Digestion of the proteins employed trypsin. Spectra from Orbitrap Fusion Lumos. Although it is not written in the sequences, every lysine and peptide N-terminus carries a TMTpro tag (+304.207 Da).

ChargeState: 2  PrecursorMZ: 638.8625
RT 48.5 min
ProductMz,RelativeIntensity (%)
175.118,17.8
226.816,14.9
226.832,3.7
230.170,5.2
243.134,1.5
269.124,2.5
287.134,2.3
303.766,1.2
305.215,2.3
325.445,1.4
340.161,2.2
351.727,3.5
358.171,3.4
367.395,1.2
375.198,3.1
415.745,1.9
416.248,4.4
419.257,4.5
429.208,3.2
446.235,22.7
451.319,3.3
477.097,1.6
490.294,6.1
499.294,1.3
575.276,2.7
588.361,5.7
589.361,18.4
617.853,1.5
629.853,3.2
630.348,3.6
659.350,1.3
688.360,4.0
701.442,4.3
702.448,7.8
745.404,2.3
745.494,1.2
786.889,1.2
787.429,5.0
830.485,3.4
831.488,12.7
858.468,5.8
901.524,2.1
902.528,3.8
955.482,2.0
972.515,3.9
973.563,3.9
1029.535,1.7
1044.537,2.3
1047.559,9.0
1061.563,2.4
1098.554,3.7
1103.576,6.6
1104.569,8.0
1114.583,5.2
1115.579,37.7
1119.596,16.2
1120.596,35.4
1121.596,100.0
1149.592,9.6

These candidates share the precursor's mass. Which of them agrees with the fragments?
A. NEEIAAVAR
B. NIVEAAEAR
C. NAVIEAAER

(C)
Matching b and y ions: 3 for A, 7 for B and 14 for C.

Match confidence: 0.99
Annotated peaks: 175.118 = y1 | 375.198 = y3 | 446.235 = y4 | 575.276 = y5 | 688.360 = y6 | 787.429 = y7 | 858.468 = y8 | 419.257 = b1 | 490.294 = b2 | 589.361 = b3 | 702.448 = b4 | 831.488 = b5 | 902.528 = b6 | 973.563 = b7 | 287.134 = y2-NH3 | 358.171 = y3-NH3 | 429.208 = y4-NH3 | 629.853 = prec-H2O^2+ | 630.348 = prec-NH3^2+ | 305.215 = intact tag